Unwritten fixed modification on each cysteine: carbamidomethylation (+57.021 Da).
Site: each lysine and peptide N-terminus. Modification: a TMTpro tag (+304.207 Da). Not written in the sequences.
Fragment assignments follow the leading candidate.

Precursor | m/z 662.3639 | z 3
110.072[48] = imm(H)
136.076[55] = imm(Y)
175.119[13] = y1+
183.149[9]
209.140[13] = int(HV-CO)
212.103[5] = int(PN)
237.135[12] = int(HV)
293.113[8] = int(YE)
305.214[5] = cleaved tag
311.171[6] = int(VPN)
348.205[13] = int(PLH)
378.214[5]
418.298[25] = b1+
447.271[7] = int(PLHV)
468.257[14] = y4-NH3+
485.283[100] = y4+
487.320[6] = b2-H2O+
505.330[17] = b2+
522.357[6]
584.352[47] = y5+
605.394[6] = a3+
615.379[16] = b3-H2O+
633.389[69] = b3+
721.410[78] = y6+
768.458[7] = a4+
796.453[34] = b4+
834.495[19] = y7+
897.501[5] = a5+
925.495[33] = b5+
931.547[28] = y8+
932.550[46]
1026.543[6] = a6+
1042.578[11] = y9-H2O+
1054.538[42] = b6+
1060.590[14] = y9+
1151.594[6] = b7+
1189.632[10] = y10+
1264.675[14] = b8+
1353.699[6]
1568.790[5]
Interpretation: LSQYEEPLHVPNVR
Probability: 0.99
Modified residues: only the fixed ones
Formula: C83[13C]7H142N22[15N]2O26
Theoretical neutral mass: 1984.0703 Da
Precursor error: -0.2 ppm
Share of listed intensity explained: 91%
Bond coverage: 11 of 13
Protein: Propionyl-CoA carboxylase alpha chain, mitochondrial-like (LOC103048540, A0A9F2R0H1)
Measured neutral mass: 1984.070 Da

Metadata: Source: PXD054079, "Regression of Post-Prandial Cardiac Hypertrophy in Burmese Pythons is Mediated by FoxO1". This one is from Python bivittatus. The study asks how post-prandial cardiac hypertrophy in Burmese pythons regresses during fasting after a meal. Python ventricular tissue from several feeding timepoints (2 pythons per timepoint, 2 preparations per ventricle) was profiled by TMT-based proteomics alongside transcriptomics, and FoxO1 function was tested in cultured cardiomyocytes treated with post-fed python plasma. Experimental condition: material: heart ventricle tissue; mixed: pooled feeding timepoints (TMT multiplex). The digestion used trypsin. Analysis was carried out on Q Exactive HF-X. The software merged each recognised isotope cluster into one peak at charge 1.